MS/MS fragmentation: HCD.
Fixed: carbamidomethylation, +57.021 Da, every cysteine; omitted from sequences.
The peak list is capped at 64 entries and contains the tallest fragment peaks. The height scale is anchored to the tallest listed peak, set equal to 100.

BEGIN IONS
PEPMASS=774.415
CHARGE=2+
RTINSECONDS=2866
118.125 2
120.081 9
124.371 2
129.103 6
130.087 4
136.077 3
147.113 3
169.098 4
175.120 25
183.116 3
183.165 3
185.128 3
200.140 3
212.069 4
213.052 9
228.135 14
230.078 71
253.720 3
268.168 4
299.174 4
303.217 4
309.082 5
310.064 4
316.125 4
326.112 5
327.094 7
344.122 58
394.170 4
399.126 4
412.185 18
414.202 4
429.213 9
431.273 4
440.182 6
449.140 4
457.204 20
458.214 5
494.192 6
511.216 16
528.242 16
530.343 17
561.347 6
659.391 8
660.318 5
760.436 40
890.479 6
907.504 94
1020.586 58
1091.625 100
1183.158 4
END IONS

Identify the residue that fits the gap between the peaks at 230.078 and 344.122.
The residue mass of asparagine (N) is 114.043, which matches the gap of 114.044.

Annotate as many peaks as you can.
y1 +R = 175.120, y2 +K = 303.217, y3 +Q = 431.273, y4 +V = 530.343, y5 +E = 659.391, y6 +T = 760.436, y7 +F = 907.504, y8 +I = 1020.586, y9 +A = 1091.625, b2 +ND = 230.078, b3 +N = 344.122, b4 +I = 457.204, b5 +A = 528.242, y7-NH3 = 890.479, b2-H2O = 212.069, b2-NH3 = 213.052, b3-H2O = 326.112, b3-NH3 = 327.094, b4-NH3 = 440.182, b5-NH3 = 511.216, a3 = 316.125, a4 = 429.213, internal IA = 185.128, internal NI-CO = 200.140, internal NI = 228.135, internal NIA = 299.174, internal DNIA = 414.202, imm(F) = 120.081

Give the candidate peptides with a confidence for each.
NDNIAIFTEVQKR, probability 99%

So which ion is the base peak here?
m/z 1091.625 is y9: the last 9 residues (AIFTEVQKR), charge 1+.